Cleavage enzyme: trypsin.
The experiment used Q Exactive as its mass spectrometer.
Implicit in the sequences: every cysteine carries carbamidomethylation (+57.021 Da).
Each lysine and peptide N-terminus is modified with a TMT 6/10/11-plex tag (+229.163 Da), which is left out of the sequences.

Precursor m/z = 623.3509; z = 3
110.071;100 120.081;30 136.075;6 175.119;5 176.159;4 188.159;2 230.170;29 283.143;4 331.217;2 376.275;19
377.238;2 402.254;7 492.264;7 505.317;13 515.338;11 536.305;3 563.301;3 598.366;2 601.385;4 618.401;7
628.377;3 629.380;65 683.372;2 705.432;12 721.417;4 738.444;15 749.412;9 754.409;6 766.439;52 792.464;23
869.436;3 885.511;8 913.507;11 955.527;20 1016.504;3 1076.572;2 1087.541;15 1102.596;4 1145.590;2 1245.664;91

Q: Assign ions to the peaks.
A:
376.275,y1 +K
505.317,y2 +E
618.401,y3 +L
705.432,y4 +S
792.464,y5 +S
955.527,y6 +Y
1102.596,y7 +F
331.217,b1 +T
402.254,b2 +A
515.338,b3 +I
629.380,b4 +N
766.439,b5 +H
913.507,b6 +F
1076.572,b7 +Y
749.412,b5-NH3
1145.590,b8-H2O
601.385,a4
738.444,a5
885.511,a6
110.071,imm H
120.081,imm F
136.075,imm Y
230.170,intact tag

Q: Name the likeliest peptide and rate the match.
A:
* TAINHFYSSLEK, 99%